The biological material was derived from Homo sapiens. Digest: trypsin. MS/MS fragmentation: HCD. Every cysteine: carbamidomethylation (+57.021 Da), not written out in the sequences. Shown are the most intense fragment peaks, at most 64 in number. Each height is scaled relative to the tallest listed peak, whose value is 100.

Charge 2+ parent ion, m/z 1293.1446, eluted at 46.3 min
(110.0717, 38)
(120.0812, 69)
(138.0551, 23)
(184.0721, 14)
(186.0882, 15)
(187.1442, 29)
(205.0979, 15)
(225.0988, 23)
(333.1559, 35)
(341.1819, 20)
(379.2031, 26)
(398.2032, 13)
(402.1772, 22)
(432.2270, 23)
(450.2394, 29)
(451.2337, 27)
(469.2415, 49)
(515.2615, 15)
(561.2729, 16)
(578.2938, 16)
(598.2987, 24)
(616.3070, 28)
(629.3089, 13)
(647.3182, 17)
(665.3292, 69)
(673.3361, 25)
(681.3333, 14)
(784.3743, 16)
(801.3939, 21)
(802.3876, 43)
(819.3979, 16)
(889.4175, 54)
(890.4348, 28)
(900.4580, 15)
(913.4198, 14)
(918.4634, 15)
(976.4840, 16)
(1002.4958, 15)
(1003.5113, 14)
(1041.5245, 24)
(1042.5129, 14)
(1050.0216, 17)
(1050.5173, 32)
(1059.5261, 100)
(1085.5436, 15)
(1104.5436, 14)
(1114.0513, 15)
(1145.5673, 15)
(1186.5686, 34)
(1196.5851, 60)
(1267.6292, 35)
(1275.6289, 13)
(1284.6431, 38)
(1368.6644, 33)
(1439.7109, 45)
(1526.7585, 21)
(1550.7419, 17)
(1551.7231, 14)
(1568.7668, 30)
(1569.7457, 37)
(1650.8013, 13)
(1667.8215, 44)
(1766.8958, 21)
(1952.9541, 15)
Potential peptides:
#1 TLGSGAFGQVVEATAHGLSHSQATMK | 0.99
Modifications: none; Molecular formula: C110H177N33O37S; Cleavages seen: 19 of 25; Taxon: Homo sapiens
Ions assigned:
Imm-H	110.0717
Imm-F	120.0812
internal GQ	186.0882
a2	187.1442
internal FG	205.0979
internal SH	225.0988
internal FGQ	333.1559
b4-H2O	341.1819
y3	379.2031
b5-H2O	398.2032
y4-H2O	432.2270
y4	450.2394
b6-H2O	469.2415
y5-NH3	561.2729
y5	578.2938
b7-H2O	616.3070
y6-H2O	647.3182
y6	665.3292
b8-H2O	673.3361
y7-H2O	784.3743
b9-H2O	801.3939
y7	802.3876
b9	819.3979
y8	889.4175
b10-H2O	900.4580
b10	918.4634
y19²⁺	976.4840
y9	1002.4958
y10-H2O	1041.5245
y10-NH3	1042.5129
y20²⁺	1050.0216
y20²⁺ isotope	1050.5173
y10	1059.5261
y21²⁺	1085.5436
y22²⁺	1114.0513
b24-H2O²⁺	1145.5673
y11	1196.5851
y12	1267.6292
p-NH3²⁺	1284.6431
y13	1368.6644
y14	1439.7109
b16	1526.7585
y15-H2O	1550.7419
y15-NH3	1551.7231
y15	1568.7668
y16-NH3	1650.8013
y16	1667.8215
y17	1766.8958